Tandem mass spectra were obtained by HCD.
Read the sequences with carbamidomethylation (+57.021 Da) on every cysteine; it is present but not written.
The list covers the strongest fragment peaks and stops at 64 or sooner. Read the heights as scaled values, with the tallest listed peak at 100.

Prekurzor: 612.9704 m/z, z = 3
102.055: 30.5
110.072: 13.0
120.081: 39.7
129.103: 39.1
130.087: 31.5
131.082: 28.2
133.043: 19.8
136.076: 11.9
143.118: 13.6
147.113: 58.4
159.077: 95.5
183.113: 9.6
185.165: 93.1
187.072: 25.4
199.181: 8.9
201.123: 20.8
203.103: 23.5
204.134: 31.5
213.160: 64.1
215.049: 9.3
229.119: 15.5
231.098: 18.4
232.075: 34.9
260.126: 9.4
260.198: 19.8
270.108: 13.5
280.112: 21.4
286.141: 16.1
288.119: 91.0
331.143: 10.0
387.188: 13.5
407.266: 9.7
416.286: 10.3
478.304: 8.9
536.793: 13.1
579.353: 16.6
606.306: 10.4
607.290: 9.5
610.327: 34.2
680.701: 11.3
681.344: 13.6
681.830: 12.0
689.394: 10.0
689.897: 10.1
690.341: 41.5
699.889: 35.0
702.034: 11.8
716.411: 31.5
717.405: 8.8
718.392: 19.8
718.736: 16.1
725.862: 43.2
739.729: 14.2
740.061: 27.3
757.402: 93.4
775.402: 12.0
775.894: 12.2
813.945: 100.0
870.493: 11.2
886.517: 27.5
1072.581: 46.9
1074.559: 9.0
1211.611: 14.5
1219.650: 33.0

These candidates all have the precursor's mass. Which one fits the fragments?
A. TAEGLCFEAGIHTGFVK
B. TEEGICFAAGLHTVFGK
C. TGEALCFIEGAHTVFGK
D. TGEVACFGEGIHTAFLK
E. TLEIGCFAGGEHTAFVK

The answer is TGEVACFGEGIHTAFLK, option D. Count the b and y ions that match: 1 for A, 3 for B, 5 for C, 18 for D and 1 for E.

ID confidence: 0.99
Peak assignments: 159.077 (b2), 288.119 (b3), 147.113 (y1), 1072.581 (y10), 725.862 (y13^2+), 690.341 (y12^2+), 120.081 (imm F), 129.103 (y1-H2O), 232.075 (internal AC), 610.327 (y11^2+), 1219.650 (y11), 204.134 (y3^2+), 130.087 (y1-NH3), 716.411 (y6), 102.055 (imm E), 131.082 (a2), 886.517 (y8), 187.072 (internal GE), 201.123 (internal EV-CO), 260.198 (y2), 133.043 (imm C(cam)), 579.353 (y5), 286.141 (internal GEV), 229.119 (internal EV), 681.344 (y12-H2O^2+), 270.108 (b3-H2O), 387.188 (b4), 536.793 (y10^2+), 110.072 (imm H), 681.830 (y12-NH3^2+), 775.402 (y14^2+), 331.143 (internal VAC), 407.266 (y3), 607.290 (parent-NH3^3+), 260.126 (a3), 478.304 (y4)